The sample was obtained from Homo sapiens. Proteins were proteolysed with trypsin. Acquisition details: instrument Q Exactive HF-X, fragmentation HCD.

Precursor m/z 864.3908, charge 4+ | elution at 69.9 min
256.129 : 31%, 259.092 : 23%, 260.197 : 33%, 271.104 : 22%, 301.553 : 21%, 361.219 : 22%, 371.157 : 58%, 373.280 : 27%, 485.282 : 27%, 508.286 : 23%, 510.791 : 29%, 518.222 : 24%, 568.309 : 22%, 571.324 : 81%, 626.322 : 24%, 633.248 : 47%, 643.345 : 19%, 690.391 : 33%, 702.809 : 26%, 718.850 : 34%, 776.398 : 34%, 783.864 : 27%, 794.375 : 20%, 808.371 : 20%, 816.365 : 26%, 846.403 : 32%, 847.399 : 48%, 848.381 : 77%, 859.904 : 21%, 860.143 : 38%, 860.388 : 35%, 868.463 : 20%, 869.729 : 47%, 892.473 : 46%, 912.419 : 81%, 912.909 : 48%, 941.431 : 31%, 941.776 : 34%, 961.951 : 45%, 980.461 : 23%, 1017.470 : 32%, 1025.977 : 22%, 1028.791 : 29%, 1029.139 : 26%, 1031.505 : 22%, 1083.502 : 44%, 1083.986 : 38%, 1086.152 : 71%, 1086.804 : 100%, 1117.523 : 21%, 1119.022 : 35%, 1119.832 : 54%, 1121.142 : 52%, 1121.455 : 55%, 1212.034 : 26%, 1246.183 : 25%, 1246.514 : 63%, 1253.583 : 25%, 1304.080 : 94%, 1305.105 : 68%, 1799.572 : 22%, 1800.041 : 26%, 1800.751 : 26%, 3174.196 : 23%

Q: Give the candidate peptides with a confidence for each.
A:
* PTGDFDSKPSWADQVEEEGEDDKCVTSELLK, 0.99

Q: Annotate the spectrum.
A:
ion	m/z
b3	256.129
int EE	259.092
y2	260.197
b4	371.157
y3	373.280
y9++	510.791
b5	518.222
y10++	568.309
b6	633.248
y6	690.391
b13++	702.809
y13++	718.850
y21+++	808.371
b15++	816.365
b8	848.381
parent-H2O++++	859.904
parent-NH3++++	860.143
parent-NH3++++ isotope	860.388
y23+++	869.729
y8	892.473
y16++	912.419
y25+++	941.431
y17++	961.951
y18-NH3++	1017.470
y18++	1025.977
y27+++	1028.791
y19++	1083.502
y29+++	1086.152
y20++	1119.022
y30+++	1119.832
y21++	1212.034
y23++	1304.080